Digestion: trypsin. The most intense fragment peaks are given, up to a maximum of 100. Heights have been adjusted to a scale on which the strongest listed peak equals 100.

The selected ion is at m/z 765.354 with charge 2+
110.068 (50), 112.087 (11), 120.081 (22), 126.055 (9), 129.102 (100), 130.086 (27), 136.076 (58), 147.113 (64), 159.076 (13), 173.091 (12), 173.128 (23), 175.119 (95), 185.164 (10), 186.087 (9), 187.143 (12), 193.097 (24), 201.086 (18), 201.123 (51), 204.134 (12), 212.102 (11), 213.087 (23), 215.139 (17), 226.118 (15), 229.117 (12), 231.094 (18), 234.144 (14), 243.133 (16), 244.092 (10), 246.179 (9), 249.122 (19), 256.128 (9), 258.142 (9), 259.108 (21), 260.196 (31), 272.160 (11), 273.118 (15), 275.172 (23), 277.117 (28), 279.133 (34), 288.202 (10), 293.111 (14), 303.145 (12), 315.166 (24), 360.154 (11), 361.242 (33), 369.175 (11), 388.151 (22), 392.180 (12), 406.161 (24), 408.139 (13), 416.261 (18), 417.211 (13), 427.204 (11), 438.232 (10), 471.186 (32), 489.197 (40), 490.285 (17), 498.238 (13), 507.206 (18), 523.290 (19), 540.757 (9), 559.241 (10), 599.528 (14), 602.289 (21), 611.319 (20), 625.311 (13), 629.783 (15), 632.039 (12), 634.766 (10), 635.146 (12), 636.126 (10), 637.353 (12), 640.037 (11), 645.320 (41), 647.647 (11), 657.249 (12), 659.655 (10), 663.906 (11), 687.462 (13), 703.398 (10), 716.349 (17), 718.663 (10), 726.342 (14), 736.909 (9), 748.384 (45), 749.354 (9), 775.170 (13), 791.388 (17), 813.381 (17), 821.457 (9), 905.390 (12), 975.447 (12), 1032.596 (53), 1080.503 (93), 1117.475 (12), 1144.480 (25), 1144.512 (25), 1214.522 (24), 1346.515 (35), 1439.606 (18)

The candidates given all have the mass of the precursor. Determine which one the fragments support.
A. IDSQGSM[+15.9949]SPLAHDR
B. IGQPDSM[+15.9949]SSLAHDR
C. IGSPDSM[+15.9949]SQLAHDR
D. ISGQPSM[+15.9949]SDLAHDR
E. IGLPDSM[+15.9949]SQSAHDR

Choice D, ISGQPSM[+15.9949]SDLAHDR.

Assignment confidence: firm, 99%
Interpreted peaks: 175.12 = y1 | 1080.50 = y10-64 | 201.12 = b2 | 110.07 = imm H | 1144.51 = y10 | 173.13 = a2 | 611.32 = y5 | 813.38 = y7 | 273.12 = y2-17 | 726.34 = y6 | 498.24 = y4 | 369.18 = b4-17 | 427.20 = y3 | 112.09 = imm R-17 | 258.14 = b3